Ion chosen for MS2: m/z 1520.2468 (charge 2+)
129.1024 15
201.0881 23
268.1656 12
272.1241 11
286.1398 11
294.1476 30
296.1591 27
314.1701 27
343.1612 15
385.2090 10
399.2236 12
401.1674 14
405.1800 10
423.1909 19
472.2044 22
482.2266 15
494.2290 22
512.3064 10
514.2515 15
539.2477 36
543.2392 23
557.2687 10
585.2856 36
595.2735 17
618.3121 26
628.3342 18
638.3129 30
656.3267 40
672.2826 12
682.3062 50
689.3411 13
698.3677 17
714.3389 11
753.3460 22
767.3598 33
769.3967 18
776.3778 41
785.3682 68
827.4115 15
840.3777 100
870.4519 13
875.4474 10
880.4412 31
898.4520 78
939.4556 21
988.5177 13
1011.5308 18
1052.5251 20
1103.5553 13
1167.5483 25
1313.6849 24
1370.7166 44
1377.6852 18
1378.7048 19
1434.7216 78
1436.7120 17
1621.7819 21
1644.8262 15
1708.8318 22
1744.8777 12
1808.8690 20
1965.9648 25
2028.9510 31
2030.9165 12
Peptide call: EAIADGVELIGYTSWGPIDLVSASTAEM(ox)K
Conf.: secure
Alternatives: n/a
Formula: C134H211N31O47S; Precursor mass error: -0.1 ppm; Share of listed intensity explained: 76%; Organism: Bacillus subtilis
Ion assignments: 129.1024 (y1-H2O), 201.0881 (b2), 268.1656 (internal GPI), 272.1241 (internal DGV), 286.1398 (internal GVE), 294.1476 (y2), 296.1591 (b3-H2O), 314.1701 (b3), 343.1612 (internal ADGV), 385.2090 (b4), 399.2236 (internal GVEL), 401.1674 (internal DGVE), 405.1800 (y3-H2O), 423.1909 (y3), 482.2266 (b5-H2O), 494.2290 (y4), 539.2477 (b6-H2O), 595.2735 (y5), 618.3121 (y6-CH4SO), 628.3342 (a7), 638.3129 (b7-H2O), 656.3267 (b7), 682.3062 (y6), 753.3460 (y7), 767.3598 (b8-H2O), 776.3778 (y8-CH4SO), 785.3682 (b8), 840.3777 (y8), 870.4519 (a9), 875.4474 (y9-CH4SO), 880.4412 (b9-H2O), 898.4520 (b9), 939.4556 (y9), 1011.5308 (b10), 1052.5251 (y10), 1103.5553 (y11-CH4SO), 1167.5483 (y11), 1370.7166 (y14-CH4SO), 1377.6852 (y13), 1434.7216 (y14), 1744.8777 (y17-CH4SO), 1808.8690 (y17), 2028.9510 (y19)

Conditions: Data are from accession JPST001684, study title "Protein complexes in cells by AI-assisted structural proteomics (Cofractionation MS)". Sample species: Bacillus subtilis subsp. subtilis str. 168. The sample: strain: 168. Enzyme used for proteolysis: trypsin. Acquisition instrument: Q Exactive.